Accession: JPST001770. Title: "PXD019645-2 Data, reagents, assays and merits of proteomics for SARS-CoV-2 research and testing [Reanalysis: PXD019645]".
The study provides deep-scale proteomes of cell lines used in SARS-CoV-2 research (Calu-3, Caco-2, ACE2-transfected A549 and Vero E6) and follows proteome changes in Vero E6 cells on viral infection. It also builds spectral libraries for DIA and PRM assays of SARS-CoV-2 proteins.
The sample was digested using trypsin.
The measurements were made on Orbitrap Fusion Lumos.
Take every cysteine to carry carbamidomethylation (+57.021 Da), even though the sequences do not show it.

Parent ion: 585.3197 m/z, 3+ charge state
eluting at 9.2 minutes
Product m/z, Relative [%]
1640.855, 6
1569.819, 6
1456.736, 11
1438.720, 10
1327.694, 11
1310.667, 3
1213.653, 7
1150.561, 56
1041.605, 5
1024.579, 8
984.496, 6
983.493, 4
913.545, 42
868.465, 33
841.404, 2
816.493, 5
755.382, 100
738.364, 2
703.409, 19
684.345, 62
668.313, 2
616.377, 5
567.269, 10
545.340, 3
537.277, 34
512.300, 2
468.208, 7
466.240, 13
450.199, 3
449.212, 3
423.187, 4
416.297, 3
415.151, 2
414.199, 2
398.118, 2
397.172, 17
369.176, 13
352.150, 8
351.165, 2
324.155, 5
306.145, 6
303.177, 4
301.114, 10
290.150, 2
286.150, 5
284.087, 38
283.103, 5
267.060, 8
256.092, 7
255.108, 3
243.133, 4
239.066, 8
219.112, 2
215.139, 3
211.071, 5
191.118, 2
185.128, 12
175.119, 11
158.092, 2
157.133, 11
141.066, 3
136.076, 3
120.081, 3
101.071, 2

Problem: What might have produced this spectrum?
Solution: IAIENGDQPLSAELKR - firm, 99%

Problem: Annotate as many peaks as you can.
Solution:
101.071: imm Q
157.133: a2+
158.092: y1-NH3+
175.119: y1+
185.128: b2+
283.103: ENG-H2O internal
301.114: ENG internal
414.199: IENG internal
416.297: y3+
512.300: y9-H2O++
545.340: y4+
616.377: y5+
703.409: y6+
816.493: y7+
841.404: b8+
913.545: y8+
1024.579: y9-NH3+
1041.605: y9+
1213.653: y11+
1310.667: y12-NH3+
1327.694: y12+
1438.720: y13-H2O+
1456.736: y13+
1569.819: y14+
1640.855: y15+

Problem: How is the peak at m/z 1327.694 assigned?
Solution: m/z 1327.694 is assigned as y12+, that is, the last 12 residues (NGDQPLSAELKR), charge 1+.

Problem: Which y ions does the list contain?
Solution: y1, y3, y4, y5, y6, y7, y8, y9, y11, y12, y13, y14 and y15.

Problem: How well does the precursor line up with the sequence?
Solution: Since the calculated m/z is 585.3196, the error works out to +0.1 ppm.

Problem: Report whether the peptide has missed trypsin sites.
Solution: 1, located after K15.